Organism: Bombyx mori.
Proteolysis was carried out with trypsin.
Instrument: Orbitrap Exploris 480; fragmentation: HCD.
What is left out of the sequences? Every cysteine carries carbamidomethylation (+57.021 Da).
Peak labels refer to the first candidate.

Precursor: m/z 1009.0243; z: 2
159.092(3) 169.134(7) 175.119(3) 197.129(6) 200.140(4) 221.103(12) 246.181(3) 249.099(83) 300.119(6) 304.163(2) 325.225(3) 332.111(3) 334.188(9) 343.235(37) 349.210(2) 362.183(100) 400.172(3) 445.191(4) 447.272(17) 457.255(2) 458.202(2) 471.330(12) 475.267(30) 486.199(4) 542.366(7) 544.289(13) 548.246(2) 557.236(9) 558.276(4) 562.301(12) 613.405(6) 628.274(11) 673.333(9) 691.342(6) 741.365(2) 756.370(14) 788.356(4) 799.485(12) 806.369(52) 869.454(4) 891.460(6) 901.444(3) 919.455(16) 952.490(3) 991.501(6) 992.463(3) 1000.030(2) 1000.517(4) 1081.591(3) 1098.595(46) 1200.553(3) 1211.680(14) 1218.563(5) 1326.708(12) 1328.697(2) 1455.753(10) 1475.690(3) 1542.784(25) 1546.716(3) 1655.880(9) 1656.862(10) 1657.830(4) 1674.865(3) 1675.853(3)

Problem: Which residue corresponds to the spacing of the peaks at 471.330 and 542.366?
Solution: The spacing of 71.036 matches alanine (A), whose residue mass is 71.037.

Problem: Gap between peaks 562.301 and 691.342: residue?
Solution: gap=129.041; residue=glutamate (E); residue mass=129.043

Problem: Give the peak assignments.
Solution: y2 = 246.181, y3 = 343.235, y4 = 471.330, y5 = 542.366, y6 = 613.405, y7 = 799.485, y10 = 1098.595, y11 = 1211.680, y12 = 1326.708, y13 = 1455.753, y14 = 1542.784, y15 = 1655.880, b2 = 249.099, b3 = 362.183, b4 = 475.267, b5 = 562.301, b6 = 691.342, b7 = 806.369, b8 = 919.455, b11 = 1218.563, b13 = 1475.690, b14 = 1546.716, y3-H2O = 325.225, b4-H2O = 457.255, b5-H2O = 544.289, b6-H2O = 673.333, b7-H2O = 788.356, b8-H2O = 901.444, b11-H2O = 1200.553, a2 = 221.103, a3 = 334.188, a4 = 447.272, a8 = 891.460, precursor-NH3++ = 1000.517, int. PV-CO = 169.134, int. PV = 197.129, int. AK = 200.140, int. PSD = 300.119, int. SED = 332.111, int. LSED = 445.191, int. PSDW = 486.199, int. PSDWA = 557.236, int. PSDWAA = 628.274, imm W = 159.092

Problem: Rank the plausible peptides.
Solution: [Gln->pyro-Glu]-QHLLSEDLPSDWAAKPVK (0.99)

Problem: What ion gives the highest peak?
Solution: The ion b3 accounts for m/z 362.183: the first 3 residues (QHL), charge 1+.

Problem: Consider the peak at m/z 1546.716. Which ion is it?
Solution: The ion at m/z 1546.716 is b14, corresponding to the first 14 residues (QHLLSEDLPSDWAA), charge 1+.

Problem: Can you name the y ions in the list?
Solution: y2, y3, y4, y5, y6, y7, y10, y11, y12, y13, y14 and y15.